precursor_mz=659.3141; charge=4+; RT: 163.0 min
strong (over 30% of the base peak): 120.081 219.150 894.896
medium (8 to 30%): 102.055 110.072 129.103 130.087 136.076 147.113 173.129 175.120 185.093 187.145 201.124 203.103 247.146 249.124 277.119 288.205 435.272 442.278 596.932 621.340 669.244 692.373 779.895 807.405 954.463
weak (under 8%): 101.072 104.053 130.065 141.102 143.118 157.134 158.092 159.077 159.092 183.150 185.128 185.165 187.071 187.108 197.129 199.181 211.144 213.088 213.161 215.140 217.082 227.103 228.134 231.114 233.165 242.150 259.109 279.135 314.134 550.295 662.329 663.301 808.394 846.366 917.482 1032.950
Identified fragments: 101.072 Q immonium, 102.055 E immonium, 120.081 F immonium, 157.134 a2, 158.092 y1-NH3, 175.120 y1, 185.128 b2, 288.205 y2, 435.272 y3, 550.295 y4, 621.340 y5, 692.373 y6, 807.405 y7, 954.463 y8
Candidates, best first:
1. LAAQGKFVTTEFEPC(+57.02)FDAADFIR via the M+1 peak [uncertain, 55%]
2. LAAQ(+0.98)GKFVTTEFEPC(+57.02)FDAADFIR [outside chance, 35%]
Source protein: Glycine amidinotransferase, mitochondrial (GATM, P50440)
Location: 238-260

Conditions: Organism of origin: Homo sapiens. Sample details: method: Q Exactive, LC-MS/MS. The digest was prepared with trypsin. The experiment used HCD for fragmentation.